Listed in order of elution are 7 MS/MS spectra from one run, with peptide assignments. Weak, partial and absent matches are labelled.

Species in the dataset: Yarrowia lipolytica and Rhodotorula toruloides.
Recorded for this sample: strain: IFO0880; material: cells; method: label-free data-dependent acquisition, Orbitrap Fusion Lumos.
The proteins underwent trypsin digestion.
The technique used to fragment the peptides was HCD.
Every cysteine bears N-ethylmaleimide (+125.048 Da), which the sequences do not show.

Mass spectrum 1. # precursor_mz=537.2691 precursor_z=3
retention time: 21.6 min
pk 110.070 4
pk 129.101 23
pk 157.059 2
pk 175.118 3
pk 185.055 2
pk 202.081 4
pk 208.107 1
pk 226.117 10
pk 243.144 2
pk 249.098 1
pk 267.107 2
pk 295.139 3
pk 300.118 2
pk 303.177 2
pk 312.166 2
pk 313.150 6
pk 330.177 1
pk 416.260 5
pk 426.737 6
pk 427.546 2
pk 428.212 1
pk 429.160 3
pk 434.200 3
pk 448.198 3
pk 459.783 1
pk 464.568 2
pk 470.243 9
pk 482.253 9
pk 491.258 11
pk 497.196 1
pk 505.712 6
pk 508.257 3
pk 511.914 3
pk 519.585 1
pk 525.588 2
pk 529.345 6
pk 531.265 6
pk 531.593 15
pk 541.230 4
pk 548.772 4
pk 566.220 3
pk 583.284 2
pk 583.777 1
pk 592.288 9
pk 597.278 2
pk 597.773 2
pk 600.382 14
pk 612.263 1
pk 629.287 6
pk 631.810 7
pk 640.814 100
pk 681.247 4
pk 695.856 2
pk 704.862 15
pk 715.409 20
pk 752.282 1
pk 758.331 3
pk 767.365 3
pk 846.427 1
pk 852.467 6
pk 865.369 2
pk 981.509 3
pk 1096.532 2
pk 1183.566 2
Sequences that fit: {"SNKPSDEHDALIQR": "99%"}
Identified fragments: {"imm(H)": 110.07, "y1": 175.12, "b2-17": 185.06, "b2": 202.08, "int NK": 243.14, "int EH-18": 249.10, "int EH": 267.11, "int PSD": 300.12, "y2": 303.18, "b3-18": 312.17, "b3-17": 313.15, "b3": 330.18, "y3": 416.26, "y7^2": 426.74, "y11^3": 427.55, "int KPSD": 428.21, "int PSDE": 429.16, "b8^2": 448.20, "y12^3": 470.24, "y8-18^2": 482.25, "y8^2": 491.26, "b9-17^2": 497.20, "b9^2": 505.71, "y13^3": 508.26, "y4": 529.35, "precursor-18^3": 531.27, "precursor-17^3": 531.59, "b10^2": 541.23, "y9^2": 548.77, "int PSDEH": 566.22, "y10-18^2": 583.28, "y10-17^2": 583.78, "y10^2": 592.29, "b11^2": 597.77, "y5": 600.38, "b6-17": 612.26, "b6": 629.29, "y11-18^2": 631.81, "y11^2": 640.81, "int PSDEHD": 681.25, "y12-18^2": 695.86, "y12^2": 704.86, "y6": 715.41, "b7": 758.33, "y7": 852.47, "y8": 981.51, "y9": 1096.53, "y10": 1183.57}

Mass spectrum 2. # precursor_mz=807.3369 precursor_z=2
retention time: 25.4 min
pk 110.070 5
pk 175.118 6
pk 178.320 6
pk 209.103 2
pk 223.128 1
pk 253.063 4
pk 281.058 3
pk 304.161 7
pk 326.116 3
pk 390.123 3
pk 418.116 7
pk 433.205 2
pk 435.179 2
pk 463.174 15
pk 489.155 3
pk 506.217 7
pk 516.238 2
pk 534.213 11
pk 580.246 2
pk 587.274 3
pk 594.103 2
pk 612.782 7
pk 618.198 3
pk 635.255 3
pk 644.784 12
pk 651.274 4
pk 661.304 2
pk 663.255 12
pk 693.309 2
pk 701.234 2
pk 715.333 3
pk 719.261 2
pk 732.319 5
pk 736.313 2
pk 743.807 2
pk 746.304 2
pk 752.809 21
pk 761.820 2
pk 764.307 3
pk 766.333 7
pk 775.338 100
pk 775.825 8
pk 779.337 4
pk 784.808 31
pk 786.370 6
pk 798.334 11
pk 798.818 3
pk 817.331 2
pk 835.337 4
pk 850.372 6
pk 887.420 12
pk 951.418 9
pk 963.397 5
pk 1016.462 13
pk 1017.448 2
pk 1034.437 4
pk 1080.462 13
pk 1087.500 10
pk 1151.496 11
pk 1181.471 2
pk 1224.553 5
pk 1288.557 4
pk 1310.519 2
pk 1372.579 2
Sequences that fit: {"CPHAETAQAM(ox)EER": "99%"}
Identified fragments: {"imm(H)": 110.07, "y1": 175.12, "y2": 304.16, "b2": 326.12, "y3": 433.21, "a3": 435.18, "b3": 463.17, "a4": 506.22, "y4-64": 516.24, "b4": 534.21, "y4": 580.25, "y5-64": 587.27, "y11-64^2": 612.78, "y11^2": 644.78, "y5": 651.27, "b5": 663.26, "y12^2": 693.31, "y6-64": 715.33, "a6": 736.31, "b6-18": 746.30, "b6": 764.31, "precursor-64^2": 775.34, "y6": 779.34, "y7-64": 786.37, "precursor-18^2": 798.33, "precursor-17^2": 798.82, "b7-18": 817.33, "b7": 835.34, "y7": 850.37, "y8-64": 887.42, "y8": 951.42, "b8": 963.40, "y9-64": 1016.46, "b9": 1034.44, "y9": 1080.46, "y10-64": 1087.50, "y10": 1151.50, "b10": 1181.47, "y11-64": 1224.55, "y11": 1288.56, "b11": 1310.52}

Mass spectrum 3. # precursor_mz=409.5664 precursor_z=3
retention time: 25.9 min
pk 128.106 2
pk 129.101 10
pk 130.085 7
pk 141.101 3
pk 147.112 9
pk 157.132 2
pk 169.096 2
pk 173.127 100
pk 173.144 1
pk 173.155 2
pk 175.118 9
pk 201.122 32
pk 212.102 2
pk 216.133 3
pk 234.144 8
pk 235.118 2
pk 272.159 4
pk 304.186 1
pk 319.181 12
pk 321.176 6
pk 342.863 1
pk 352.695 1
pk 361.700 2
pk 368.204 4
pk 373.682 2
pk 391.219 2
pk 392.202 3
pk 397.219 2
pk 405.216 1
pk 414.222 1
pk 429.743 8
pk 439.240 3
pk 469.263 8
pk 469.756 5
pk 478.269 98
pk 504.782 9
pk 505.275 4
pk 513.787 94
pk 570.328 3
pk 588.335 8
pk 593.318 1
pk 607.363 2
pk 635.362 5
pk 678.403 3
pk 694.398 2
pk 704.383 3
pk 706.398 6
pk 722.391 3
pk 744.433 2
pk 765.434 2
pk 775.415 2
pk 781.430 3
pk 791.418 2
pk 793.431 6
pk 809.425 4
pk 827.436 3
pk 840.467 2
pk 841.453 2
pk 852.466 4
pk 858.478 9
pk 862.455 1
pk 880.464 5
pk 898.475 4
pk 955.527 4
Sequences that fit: {"SLAPNRPGLSSK": "99%"}
Identified fragments: {"y1-18": 129.10, "y1-17": 130.09, "int AP-28": 141.10, "y1": 147.11, "int AP": 169.10, "a2": 173.13, "b2": 201.12, "int PN": 212.10, "y2-18": 216.13, "y2": 234.14, "b3": 272.16, "y9^3": 319.18, "y3": 321.18, "y10^3": 342.86, "int PNR": 368.20, "b8^2": 397.22, "y8^2": 429.74, "int APNR": 439.24, "y9-18^2": 469.26, "y9-17^2": 469.76, "y9^2": 478.27, "y10-18^2": 504.78, "y10-17^2": 505.28, "y10^2": 513.79, "y11^2": 570.33, "y6": 588.34, "int PNRPGL": 635.36, "y7": 744.43, "a8": 765.43, "b8-18": 775.42, "b8": 793.43, "y8-18": 840.47, "y8-17": 841.45, "y8": 858.48, "y9": 955.53}

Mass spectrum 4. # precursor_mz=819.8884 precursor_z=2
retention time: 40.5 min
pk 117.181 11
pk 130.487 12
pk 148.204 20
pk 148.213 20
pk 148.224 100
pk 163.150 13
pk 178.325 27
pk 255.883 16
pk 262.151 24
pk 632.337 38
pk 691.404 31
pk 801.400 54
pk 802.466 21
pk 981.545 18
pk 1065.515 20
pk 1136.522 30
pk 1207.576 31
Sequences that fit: {"TGTTAAANGFDPSSVSR": "90%"}
Identified fragments: {"y2": 262.15, "y6": 632.34, "y10": 1065.52, "y11": 1136.52, "y12": 1207.58}

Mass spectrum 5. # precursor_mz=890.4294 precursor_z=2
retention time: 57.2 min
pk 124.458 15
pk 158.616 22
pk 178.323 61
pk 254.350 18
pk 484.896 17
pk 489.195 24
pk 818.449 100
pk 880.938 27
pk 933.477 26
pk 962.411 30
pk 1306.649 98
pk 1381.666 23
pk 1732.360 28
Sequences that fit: {"KEDTPFEDPNATFIR": "60%"}
Identified fragments: {"int PFED": 489.20, "y7": 818.45, "y8": 933.48, "b8": 962.41, "y11": 1306.65}

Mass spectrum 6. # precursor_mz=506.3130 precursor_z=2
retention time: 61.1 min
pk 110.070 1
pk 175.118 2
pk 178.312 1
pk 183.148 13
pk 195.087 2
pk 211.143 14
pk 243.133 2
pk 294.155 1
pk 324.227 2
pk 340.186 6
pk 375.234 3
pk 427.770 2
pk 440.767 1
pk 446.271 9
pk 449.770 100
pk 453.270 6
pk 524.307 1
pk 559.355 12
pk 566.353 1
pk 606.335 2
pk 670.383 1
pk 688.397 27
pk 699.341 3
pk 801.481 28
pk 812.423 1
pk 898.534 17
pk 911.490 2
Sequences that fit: {"IPLELAVTR": "99%"}
Identified fragments: {"y1": 175.12, "a2": 183.15, "b2": 211.14, "int LE": 243.13, "b3": 324.23, "int PLE": 340.19, "y3": 375.23, "y8-18^2": 440.77, "y4": 446.27, "y8^2": 449.77, "b4": 453.27, "int PLELA": 524.31, "y5": 559.36, "b5": 566.35, "y6-18": 670.38, "y6": 688.40, "y7": 801.48, "y8": 898.53}
Looks chimeric with: GHVNVVVIGHVDSGK (3+), giving b2 195.09, b3 294.16, b6 606.34, y7 699.34, y8 812.42, y9 911.49

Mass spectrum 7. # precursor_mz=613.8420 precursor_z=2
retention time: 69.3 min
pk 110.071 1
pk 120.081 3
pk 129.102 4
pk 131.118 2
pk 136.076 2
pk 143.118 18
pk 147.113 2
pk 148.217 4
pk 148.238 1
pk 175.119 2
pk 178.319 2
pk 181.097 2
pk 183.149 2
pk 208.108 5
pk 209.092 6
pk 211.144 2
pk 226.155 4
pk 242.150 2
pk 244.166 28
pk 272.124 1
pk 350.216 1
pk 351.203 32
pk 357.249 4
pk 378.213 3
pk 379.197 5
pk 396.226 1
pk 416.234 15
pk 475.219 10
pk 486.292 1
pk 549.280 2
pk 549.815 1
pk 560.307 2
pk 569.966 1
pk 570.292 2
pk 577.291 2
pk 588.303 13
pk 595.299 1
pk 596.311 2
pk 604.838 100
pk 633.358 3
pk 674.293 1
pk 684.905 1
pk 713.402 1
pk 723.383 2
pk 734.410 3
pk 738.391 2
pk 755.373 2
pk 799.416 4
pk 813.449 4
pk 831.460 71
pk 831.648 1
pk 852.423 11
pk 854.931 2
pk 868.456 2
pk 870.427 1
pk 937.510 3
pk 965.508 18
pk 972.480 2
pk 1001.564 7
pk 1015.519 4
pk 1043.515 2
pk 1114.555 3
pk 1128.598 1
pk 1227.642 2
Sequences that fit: {"QPGLPTFEIPK": "99%"}
Identified fragments: {"imm(F)": 120.08, "y1-18": 129.10, "y1": 147.11, "int LP-28": 183.15, "b2-18": 208.11, "b2-17": 209.09, "int LP": 211.14, "y2-18": 226.16, "y2": 244.17, "y3": 357.25, "b4-18": 378.21, "b4-17": 379.20, "b4": 396.23, "y7^2": 416.23, "int PTFE": 475.22, "y4": 486.29, "y10^2": 549.82, "b6-17": 577.29, "int PTFEI": 588.30, "precursor-18^2": 604.84, "y5": 633.36, "b7-18": 723.38, "y6": 734.41, "y7-18": 813.45, "y7": 831.46, "b8-18": 852.42, "b8": 870.43, "b9-18": 965.51, "y9": 1001.56}